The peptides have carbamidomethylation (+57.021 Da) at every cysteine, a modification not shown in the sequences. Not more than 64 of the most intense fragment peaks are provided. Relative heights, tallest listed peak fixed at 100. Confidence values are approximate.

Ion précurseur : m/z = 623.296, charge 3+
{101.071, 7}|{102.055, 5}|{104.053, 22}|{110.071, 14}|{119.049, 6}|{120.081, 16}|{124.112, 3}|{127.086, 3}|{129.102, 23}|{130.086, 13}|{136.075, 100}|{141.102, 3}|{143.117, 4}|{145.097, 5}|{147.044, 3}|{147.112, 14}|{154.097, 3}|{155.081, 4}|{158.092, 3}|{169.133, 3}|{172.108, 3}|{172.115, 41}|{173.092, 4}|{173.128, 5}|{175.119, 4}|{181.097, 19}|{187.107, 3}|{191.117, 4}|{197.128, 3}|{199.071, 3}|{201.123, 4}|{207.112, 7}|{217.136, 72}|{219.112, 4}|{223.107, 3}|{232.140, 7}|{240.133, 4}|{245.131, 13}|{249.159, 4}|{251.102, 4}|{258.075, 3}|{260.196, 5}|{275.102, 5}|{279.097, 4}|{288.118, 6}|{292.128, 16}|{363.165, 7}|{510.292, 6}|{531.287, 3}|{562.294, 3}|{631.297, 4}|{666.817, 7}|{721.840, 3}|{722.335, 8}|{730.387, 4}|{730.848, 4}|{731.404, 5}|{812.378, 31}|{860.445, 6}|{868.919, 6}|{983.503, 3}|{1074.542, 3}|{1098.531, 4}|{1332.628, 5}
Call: MIYQAYDTEKDSYIK
Confidence in the match: 99%
Mods: none; Calculated mass: 1866.8710 Da; Explained intensity: 63%; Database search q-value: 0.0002; Observed mass: 1866.866 Da; Residues whose order the peaks leave open: T8-D11, S12-Y13
Ions assigned: Y immonium = 136.075, a2+ = 217.136, y13++ = 812.378, y1-H2O+ = 129.102, M immonium = 104.053, internal YQ = 292.128, y1+ = 147.112, y1-NH3+ = 130.086, b2+ = 245.131, y12-NH3++ = 722.335, y11++ = 666.817, Q immonium = 101.071, internal YQA = 363.165, y14++ = 868.919, y4+ = 510.292, y2+ = 260.196, E immonium = 102.055, y11+ = 1332.628, y9+ = 1098.531, y12++ = 730.848, internal SY = 251.102, internal YD = 279.097, y10++ = 631.297, internal SY-CO = 223.107, y12-H2O++ = 721.840, y8+ = 983.503

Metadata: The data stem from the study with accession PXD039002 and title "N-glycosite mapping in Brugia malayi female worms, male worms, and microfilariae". Derived from Brugia malayi. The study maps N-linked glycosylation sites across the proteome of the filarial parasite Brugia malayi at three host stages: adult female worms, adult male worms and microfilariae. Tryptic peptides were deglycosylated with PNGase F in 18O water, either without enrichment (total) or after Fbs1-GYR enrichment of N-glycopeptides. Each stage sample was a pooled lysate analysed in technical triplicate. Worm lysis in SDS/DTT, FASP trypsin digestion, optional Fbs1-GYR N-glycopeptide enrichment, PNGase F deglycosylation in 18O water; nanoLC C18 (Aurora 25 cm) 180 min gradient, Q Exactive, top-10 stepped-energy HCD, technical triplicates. Conditions of this sample: material: microfilariae; time: microfilariae; treatment: PNGase F deglycosylation in 18O water; extract: total tryptic peptides (no enrichment). The peptides result from digestion with trypsin. Note that the data were acquired on Q Exactive with HCD fragmentation.